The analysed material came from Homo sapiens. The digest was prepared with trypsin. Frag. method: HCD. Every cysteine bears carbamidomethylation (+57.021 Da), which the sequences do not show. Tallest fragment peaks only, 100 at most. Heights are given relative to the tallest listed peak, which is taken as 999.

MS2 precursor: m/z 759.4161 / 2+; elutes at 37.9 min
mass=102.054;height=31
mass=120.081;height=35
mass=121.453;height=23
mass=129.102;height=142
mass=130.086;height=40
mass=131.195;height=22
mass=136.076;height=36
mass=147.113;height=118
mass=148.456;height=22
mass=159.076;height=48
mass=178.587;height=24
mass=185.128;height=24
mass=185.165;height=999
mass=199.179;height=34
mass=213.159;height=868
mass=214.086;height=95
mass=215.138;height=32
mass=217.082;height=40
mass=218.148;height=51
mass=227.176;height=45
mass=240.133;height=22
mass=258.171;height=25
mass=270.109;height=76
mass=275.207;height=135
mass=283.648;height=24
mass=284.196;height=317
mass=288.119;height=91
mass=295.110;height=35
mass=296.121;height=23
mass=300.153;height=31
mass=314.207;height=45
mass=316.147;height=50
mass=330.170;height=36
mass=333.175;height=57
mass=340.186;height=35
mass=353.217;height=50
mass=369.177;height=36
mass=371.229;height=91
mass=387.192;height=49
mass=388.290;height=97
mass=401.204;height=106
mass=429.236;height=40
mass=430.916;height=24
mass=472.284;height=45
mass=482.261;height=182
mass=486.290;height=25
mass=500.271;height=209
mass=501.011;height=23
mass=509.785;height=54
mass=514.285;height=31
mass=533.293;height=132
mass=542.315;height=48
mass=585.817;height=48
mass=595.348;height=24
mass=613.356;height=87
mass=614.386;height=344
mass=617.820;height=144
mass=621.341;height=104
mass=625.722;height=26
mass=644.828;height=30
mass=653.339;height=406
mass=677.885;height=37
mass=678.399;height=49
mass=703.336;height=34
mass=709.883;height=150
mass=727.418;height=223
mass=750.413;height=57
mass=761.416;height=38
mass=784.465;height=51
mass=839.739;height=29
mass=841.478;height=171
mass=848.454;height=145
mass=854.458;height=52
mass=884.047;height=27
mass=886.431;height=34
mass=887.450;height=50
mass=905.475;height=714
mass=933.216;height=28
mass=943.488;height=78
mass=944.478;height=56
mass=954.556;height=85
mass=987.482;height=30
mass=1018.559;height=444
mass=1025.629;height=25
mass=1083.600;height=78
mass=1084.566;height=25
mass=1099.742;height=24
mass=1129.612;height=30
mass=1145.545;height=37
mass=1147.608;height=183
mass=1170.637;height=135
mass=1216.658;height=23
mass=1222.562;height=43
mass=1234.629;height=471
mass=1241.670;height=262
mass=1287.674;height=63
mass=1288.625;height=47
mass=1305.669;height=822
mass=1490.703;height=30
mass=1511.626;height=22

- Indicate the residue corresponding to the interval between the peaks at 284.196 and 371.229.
  The distance between the peaks is 87.033, which fits the residue mass of serine (S), 87.032.

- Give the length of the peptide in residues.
  A total of 14 residues.

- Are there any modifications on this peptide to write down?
  Yes, as follows: oxidation on M9.

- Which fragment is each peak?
  102.054,immonium E
129.102,y1-H2O
130.086,y1-NH3
147.113,y1
159.076,int AS
185.128,int IA
185.165,a2
213.159,b2
217.082,int SE
270.109,int ASE-H2O
275.207,y2
284.196,b3
288.119,int ASE
300.153,int ELG
340.186,int PEL
353.217,b4-H2O
371.229,b4
388.290,y3
401.204,int IASE
482.261,b5-H2O
500.271,b5
509.785,y9++
585.817,y11-CH4SO++
595.348,b6-H2O
613.356,b6
614.386,y5
617.820,y11++
621.341,y12-CH4SO++
644.828,y12-NH3++
653.339,y12++
677.885,y13-CH4SO++
709.883,y13++
727.418,precursor-CH4SO++
750.413,precursor-H2O++
761.416,y6
841.478,y8-CH4SO
848.454,y7
886.431,b9-H2O
905.475,y8
954.556,y9-CH4SO
1018.559,y9
1083.600,y10-CH4SO
1147.608,y10
1170.637,y11-CH4SO
1234.629,y11
1241.670,y12-CH4SO
1305.669,y12

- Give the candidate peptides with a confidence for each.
  * VIASELGSM(ox)PELKK, probability 0.99

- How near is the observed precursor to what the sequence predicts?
  Since the calculated m/z is 759.4158, the error works out to +0.4 ppm.

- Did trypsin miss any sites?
  Count: 1. Location: after K13.